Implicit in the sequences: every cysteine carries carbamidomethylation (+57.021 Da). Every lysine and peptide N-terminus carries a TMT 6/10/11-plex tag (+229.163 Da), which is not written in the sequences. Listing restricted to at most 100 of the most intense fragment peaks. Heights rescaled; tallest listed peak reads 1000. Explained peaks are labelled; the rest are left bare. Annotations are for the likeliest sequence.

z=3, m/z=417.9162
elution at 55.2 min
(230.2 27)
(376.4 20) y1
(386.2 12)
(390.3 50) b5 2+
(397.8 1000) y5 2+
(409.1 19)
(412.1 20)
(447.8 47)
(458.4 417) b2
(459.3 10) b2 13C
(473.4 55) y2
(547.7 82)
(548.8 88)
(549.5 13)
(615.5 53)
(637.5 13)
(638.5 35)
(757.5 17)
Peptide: LDVAEPK + a sodium ion in place of a proton (+21.982 Da) (site open) (0.75)
Precursor neutral mass: 1250.727 Da

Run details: Species of origin: Mus musculus. The sample: strain: Diversity Outbred; material: heart; mixed in run: 10 mice of ages 6, 12 and 18 months, both sexes. Enzymatic digestion was performed using trypsin. These are CID spectra acquired on Orbitrap Fusion. Fragment tolerance: 0.5 m/z.